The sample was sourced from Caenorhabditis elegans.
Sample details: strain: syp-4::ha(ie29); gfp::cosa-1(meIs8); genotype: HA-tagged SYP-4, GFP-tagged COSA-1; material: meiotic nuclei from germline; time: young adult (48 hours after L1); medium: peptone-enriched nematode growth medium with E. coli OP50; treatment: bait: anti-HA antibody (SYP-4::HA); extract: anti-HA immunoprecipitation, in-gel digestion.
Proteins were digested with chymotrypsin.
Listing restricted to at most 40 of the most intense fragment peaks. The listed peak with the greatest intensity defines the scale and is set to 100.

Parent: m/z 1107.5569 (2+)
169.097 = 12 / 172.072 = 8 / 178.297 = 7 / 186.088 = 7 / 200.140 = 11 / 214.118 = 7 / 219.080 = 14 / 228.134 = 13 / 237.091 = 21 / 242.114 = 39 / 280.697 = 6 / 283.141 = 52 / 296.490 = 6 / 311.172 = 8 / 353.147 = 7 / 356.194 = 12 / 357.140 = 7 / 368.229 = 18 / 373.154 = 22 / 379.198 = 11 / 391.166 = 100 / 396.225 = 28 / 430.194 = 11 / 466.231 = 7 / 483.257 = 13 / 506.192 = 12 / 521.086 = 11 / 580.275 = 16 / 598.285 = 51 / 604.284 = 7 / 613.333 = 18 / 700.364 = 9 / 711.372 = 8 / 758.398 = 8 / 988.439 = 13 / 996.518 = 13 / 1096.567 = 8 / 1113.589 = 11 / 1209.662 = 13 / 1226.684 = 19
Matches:
1. GNLAKESNTVVLPANLSDPGSM: strong, 90%
Formula: C93H156N26O34S
Calculated mass: 2213.0998 Da
Mass error: -0.2 ppm
Share of listed intensity explained: 81%
Bonds covered: 9 of 21
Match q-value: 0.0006
From protein: Stomatin-like protein stl-1 (stl-1, H2FLJ1)
Protein's organism: Caenorhabditis elegans
Peptide ends: one end was not made by the enzyme
Order not fixed by the main ion series: G1-N2, L3-A4, K5-E6, N8-V11, P13-S17, P19-G20, S21-M22
Peak annotations: internal-PA (169.097), b2 (172.072), internal-AN (186.088), internal-AK (200.140), y2-H2O (219.080), internal-NL (228.134), y2 (237.091), internal-PGS (242.114), internal-PAN (283.141), b4 (356.194), internal-SDPG (357.140), y4-H2O (373.154), y4 (391.166), internal-LPAN (396.225), internal-NLSD (430.194), internal-PANLS (483.257), y5 (506.192), internal-PANLSD (598.285), b6 (613.333), b7 (700.364), y10 (988.439), b10-H2O (996.518), b11-NH3 (1096.567), b11 (1113.589), b12-NH3 (1209.662), b12 (1226.684)